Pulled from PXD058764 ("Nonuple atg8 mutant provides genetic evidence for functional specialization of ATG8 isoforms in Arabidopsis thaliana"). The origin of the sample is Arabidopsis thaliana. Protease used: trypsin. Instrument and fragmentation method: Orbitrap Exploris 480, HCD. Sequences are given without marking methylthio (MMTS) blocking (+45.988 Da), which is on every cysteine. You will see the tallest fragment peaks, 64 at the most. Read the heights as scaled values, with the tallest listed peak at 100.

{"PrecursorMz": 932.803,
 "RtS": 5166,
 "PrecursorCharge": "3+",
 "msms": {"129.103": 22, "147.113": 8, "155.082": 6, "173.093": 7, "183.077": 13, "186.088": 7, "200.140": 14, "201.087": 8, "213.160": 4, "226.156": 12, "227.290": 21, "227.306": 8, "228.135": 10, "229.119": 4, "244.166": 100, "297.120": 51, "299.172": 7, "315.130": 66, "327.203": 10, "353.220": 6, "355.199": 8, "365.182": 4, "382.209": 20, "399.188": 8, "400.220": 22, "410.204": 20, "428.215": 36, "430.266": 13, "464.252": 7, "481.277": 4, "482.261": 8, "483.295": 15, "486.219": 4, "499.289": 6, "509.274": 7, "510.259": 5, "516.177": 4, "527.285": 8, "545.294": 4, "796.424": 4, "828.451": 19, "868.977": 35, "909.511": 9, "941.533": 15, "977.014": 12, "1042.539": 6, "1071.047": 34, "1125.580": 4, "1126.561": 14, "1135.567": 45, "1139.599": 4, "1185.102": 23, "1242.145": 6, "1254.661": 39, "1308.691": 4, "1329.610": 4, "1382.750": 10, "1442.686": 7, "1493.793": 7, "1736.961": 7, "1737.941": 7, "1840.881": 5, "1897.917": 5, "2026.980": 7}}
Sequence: EANLVEGMSEPSGLKPTDLPSVDSVPK (confident, 99%)
PTMs: none
Chemical formula: C120H198N30O44S
Monoisotopic mass: 2795.3899 Da
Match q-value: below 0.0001
Order not fixed by the main ion series: E1-A2, S9-E10, P11-L14, P16-D18, P20-V22, S24-V25
Assignments: 147.113 = y1, 244.166 = y2, 430.266 = y4, 545.294 = y5, 828.451 = y8, 941.533 = y9, 1254.661 = y12, 1382.750 = y13, 1736.961 = y17, 868.977 = y17^2, 977.014 = y19^2, 1042.539 = y20^2, 1071.047 = y21^2, 1135.567 = y22^2, 1185.102 = y23^2, 201.087 = b2, 315.130 = b3, 428.215 = b4, 527.285 = b5, 1126.561 = b22^2, 129.103 = y1-H2O, 226.156 = y2-H2O, 1139.599 = y11-H2O, 183.077 = b2-H2O, 297.120 = b3-H2O, 410.204 = b4-H2O, 509.274 = b5-H2O, 510.259 = b5-NH3, 173.093 = a2, 400.220 = a4, 499.289 = a5, 186.088 = int(AN), 200.140 = int(NL-CO), 213.160 = int(LV), 228.135 = int(NL), 229.119 = int(VE), 299.172 = int(ANL), 327.203 = int(NLV), 355.199 = int(PSGL), 399.188 = int(PSVD), 483.295 = int(PSGLK), 486.219 = int(PSVDS)